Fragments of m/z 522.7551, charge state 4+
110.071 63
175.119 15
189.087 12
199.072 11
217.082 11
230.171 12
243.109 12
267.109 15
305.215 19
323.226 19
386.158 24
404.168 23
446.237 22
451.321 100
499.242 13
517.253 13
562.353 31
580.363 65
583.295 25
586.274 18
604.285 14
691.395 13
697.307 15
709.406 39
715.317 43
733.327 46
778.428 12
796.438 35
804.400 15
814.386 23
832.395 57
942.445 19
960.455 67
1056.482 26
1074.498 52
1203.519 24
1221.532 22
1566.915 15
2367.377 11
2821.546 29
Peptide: EHHLSEVQNM(+15.99)ASEEK(+304.21), 99%
Elemental formula: C80[13C]7H139N23[15N]2O32S
Theoretical neutral mass: 2086.9914 Da
Share of listed intensity explained: 85%
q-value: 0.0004
Source protein: Isocitrate dehydrogenase [NAD] subunit beta, mitochondrial (Idh3B, Q68FX0)
Position in protein: 82-96
Precursor neutral mass: 2086.991 Da
Order taken from the database: E1-H2
Fragment ions:
mz,ion
110.071,imm(H)
189.087,int SE-CO
199.072,int SE-H2O
217.082,int SE
243.109,int QN
267.109,b2
305.215,cleaved tag
386.158,b3-H2O
404.168,b3
451.321,y1
499.242,b4-H2O
517.253,b4
562.353,y2-H2O
580.363,y2
586.274,b5-H2O
604.285,b5
691.395,y3-H2O
709.406,y3
715.317,b6-H2O
733.327,b6
778.428,y4-H2O
796.438,y4
804.400,a7
814.386,b7-H2O
832.395,b7
942.445,b8-H2O
960.455,b8
1056.482,b9-H2O
1074.498,b9
1203.519,b10-H2O
1221.532,b10

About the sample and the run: Taxon: Rattus norvegicus. Proteolytic enzyme: trypsin. The mass spectrometer was Q Exactive HF.